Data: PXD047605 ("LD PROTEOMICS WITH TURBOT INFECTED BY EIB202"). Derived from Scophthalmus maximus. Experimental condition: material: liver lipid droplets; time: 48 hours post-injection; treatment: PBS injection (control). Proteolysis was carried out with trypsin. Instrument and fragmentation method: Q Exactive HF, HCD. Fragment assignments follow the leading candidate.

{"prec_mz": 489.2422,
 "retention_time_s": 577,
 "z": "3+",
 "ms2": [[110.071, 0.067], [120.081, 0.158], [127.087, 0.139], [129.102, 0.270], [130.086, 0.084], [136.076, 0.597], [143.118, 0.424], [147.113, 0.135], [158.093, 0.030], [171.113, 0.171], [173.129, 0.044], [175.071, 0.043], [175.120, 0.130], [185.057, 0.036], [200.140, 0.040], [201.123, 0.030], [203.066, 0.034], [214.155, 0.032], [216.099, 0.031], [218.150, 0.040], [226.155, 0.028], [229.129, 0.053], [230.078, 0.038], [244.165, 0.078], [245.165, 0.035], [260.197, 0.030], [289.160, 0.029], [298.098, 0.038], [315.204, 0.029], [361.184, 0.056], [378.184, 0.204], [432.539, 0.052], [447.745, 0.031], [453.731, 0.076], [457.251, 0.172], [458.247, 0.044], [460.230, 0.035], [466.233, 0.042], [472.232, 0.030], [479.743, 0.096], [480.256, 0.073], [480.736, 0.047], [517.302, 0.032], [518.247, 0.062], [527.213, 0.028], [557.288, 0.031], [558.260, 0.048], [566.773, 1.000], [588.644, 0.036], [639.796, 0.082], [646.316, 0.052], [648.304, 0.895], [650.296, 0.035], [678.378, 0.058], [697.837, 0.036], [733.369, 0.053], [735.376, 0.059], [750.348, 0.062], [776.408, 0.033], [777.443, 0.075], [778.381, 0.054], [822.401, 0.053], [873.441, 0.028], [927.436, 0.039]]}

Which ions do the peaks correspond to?
y1 at 175.120, y3 at 361.184, y6 at 750.348, y7²⁺ at 453.731, y8²⁺ at 518.247, y9²⁺ at 566.773, y9³⁺ at 378.184, y10²⁺ at 648.304, y10³⁺ at 432.539, y11²⁺ at 697.837, b2 at 171.113, y1-NH3 at 158.093, y9-NH3²⁺ at 558.260, y10-NH3²⁺ at 639.796, b8-H2O²⁺ at 479.743, a2 at 143.118, PERP internal at 480.256, Y immonium at 136.076

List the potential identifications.
AVYPERPYEGER [0.99]